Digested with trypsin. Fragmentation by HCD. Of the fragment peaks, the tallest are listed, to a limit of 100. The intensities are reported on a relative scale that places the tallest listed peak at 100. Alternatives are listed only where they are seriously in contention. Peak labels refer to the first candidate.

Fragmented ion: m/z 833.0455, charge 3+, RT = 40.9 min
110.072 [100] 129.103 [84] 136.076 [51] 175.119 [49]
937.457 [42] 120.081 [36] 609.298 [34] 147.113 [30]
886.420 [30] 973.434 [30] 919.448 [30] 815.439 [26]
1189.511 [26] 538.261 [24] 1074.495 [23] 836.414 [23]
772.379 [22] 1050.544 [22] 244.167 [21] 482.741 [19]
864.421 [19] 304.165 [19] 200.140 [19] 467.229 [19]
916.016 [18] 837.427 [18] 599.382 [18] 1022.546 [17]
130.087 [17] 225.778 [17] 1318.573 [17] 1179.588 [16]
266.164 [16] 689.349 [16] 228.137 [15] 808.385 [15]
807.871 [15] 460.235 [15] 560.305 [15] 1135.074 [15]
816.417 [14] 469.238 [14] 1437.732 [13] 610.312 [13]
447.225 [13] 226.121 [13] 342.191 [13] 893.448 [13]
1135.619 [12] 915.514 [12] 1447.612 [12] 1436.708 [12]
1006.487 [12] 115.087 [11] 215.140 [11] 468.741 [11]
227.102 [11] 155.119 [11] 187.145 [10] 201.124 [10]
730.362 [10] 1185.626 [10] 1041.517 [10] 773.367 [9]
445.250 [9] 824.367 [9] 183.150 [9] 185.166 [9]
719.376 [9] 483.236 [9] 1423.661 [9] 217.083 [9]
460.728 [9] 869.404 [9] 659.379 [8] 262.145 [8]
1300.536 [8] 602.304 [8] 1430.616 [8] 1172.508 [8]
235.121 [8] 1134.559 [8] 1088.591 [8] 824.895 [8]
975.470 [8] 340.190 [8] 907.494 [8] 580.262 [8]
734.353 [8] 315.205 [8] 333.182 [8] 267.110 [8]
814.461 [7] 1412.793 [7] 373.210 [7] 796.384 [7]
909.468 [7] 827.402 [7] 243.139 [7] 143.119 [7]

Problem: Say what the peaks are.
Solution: F immonium 120.081, Y immonium 136.076, y1 175.119, y2 304.165, b3 342.191, b8-H2O^2 460.235, b8-NH3^2 460.728, y3 467.229, b8^2 469.238, y4 538.261, b5 602.304, y5 609.298, b6 689.349, y6 772.379, b7 836.414, y7 886.420, a8 909.468, b8-H2O 919.448, b8 937.457, y8 973.434, a9 1022.546, b9 1050.544, y9 1074.495, y10-NH3 1172.508, b10 1179.588, y10 1189.511, y11-H2O 1300.536, y11 1318.573, b12 1423.661, y12 1447.612

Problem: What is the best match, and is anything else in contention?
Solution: NARPYSFTIEEDTSNYAAYER, probability 0.99

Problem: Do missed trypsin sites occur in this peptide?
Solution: No site was missed.

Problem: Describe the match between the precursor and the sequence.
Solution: The calculated m/z is 833.0471, so the error is -1.9 ppm.